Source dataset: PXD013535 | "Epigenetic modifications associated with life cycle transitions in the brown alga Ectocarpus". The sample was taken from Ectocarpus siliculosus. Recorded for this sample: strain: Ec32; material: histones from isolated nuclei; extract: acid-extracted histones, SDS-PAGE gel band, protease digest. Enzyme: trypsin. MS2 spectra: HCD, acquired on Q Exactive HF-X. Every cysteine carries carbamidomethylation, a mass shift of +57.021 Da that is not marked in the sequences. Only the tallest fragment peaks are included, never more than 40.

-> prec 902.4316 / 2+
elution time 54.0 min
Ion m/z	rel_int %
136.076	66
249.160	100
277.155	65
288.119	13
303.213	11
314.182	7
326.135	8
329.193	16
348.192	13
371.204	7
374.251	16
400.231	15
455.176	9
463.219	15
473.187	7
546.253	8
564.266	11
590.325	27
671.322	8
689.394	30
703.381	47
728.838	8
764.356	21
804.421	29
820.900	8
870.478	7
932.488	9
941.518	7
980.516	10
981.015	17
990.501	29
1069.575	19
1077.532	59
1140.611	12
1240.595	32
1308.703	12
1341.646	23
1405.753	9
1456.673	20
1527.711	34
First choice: YLADTYSWDVSEARK, firm
Calculated mass: 1802.8475 Da | Error: +0.6 ppm | Bond coverage: 12 of 14 | Protein: EF2, translation elongation factor 2 (EF2, D7FZQ6) | Residues: 657-671 | Protein's organism: Ectocarpus siliculosus | Observed mass: 1802.849 Da | Stretches of unproven order: S11-E12, R14-K15
Matched peaks: 303.213 (y2), 374.251 (y3), 590.325 (y5), 689.394 (y6), 804.421 (y7), 990.501 (y8), 1077.532 (y9), 1240.595 (y10), 1341.646 (y11), 671.322 (y11 2+), 1456.673 (y12), 728.838 (y12 2+), 1527.711 (y13), 764.356 (y13 2+), 820.900 (y14 2+), 277.155 (b2), 348.192 (b3), 463.219 (b4), 564.266 (b5), 546.253 (b5-H2O), 249.160 (a2), 288.119 (internal ADT), 136.076 (imm. Y)